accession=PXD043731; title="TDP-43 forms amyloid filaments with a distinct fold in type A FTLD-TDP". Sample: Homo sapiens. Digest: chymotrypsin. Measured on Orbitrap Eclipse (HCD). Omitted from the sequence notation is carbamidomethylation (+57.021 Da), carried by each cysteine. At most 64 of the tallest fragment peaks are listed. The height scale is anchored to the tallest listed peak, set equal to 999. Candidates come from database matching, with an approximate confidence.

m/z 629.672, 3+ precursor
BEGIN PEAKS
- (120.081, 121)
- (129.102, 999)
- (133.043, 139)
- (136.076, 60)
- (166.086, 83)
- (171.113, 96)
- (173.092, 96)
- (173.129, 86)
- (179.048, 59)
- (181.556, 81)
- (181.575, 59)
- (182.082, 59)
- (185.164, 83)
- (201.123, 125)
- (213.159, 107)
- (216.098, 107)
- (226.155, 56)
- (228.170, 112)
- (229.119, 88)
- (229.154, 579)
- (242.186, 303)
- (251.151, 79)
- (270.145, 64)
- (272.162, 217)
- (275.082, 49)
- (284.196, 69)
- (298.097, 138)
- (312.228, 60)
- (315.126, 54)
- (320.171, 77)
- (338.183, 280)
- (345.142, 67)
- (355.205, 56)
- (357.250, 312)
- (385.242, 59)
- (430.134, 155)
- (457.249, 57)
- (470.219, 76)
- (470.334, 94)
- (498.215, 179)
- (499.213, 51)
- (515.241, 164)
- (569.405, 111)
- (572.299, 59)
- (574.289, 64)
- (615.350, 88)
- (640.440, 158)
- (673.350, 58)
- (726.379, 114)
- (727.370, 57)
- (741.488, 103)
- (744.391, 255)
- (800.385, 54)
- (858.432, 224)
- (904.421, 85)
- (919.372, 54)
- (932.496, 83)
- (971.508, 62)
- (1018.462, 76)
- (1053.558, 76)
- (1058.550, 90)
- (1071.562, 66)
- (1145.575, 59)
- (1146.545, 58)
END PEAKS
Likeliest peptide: VKTNETACNQTAVIKPL (confidence 0.99)
PTMs: only the fixed ones | Explained intensity: 34% | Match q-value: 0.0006 | Protein: Metabotropic glutamate receptor 1 (GRM1, Q13255) | Measured neutral mass: 1885.994 Da
Peak annotations:
ion	m/z
y2	229.15
y3	357.25
b7	744.39
int(TAV)	272.16
y6	640.44
imm(C(cam))	133.04
b7-18	726.38
b2	228.17
y5	569.41
y7	741.49
y4	470.33
b8	904.42
b9	1018.46
int(AVI)	284.20
int(TNE)	345.14
b5	572.30
b6	673.35
b7-17	727.37